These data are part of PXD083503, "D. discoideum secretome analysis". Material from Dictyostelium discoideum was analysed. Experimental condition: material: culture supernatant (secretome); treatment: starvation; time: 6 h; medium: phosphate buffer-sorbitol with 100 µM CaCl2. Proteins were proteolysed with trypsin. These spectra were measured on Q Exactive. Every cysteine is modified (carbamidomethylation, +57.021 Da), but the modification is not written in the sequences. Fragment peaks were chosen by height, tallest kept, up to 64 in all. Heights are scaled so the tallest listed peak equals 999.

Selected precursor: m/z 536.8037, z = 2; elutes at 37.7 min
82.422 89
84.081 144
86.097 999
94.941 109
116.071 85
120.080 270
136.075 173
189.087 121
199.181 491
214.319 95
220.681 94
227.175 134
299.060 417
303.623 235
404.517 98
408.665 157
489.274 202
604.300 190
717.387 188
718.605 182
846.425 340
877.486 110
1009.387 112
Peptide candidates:
* LLEIDSNLR [99%]
Explained intensity: 51%
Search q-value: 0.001
Precursor neutral mass: 1071.593 Da
Order not fixed by the main ion series: S6-R9
Ions assigned:
82.422 89 ?
84.081 144 ?
86.097 999 imm. L/I
94.941 109 ?
116.071 85 ?
120.080 270 ?
136.075 173 ?
189.087 121 ?
199.181 491 a2
214.319 95 ?
220.681 94 ?
227.175 134 b2
299.060 417 ?
303.623 235 ?
404.517 98 ?
408.665 157 ?
489.274 202 y4
604.300 190 y5
717.387 188 y6
718.605 182 ?
846.425 340 y7
877.486 110 ?
1009.387 112 ?